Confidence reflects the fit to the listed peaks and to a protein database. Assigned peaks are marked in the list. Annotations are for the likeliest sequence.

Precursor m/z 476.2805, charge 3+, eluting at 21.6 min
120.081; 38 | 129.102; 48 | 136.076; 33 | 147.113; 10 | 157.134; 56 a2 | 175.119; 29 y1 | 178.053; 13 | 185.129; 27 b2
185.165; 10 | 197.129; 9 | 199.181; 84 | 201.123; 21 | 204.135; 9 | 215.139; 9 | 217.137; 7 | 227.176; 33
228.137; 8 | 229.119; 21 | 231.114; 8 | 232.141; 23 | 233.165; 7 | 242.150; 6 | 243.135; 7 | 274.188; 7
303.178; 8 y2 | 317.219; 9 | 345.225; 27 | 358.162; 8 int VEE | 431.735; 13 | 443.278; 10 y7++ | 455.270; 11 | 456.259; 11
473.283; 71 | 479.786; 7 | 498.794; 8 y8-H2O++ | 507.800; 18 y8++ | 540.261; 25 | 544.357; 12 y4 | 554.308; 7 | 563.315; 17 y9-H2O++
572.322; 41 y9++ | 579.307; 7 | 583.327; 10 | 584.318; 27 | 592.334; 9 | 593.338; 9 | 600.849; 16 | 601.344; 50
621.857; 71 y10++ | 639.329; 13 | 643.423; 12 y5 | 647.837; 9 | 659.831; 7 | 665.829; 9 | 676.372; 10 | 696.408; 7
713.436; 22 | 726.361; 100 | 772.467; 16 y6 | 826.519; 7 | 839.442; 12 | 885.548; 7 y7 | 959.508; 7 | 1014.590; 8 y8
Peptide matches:
1) ALVEELEVLKQR: 99%
Calculated monoisotopic mass: 1425.8191 Da; Backbone bonds with an ion: 9 of 11; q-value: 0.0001; Protein: Coiled-coil domain-containing protein 89 (Ccdc89, Q9DA73); Organism: Mus musculus; Precursor neutral mass: 1425.820 Da

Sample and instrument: The sample is from Mus musculus. Sample conditions: material: chromatoid body from testis; genotype: control (Smg6 floxed, Ngn3-Cre negative); extract: DDX4 immunoprecipitation (chromatoid body isolation). Protein digestion was performed with trypsin. Fragmentation by HCD; spectra measured on LTQ Orbitrap Elite.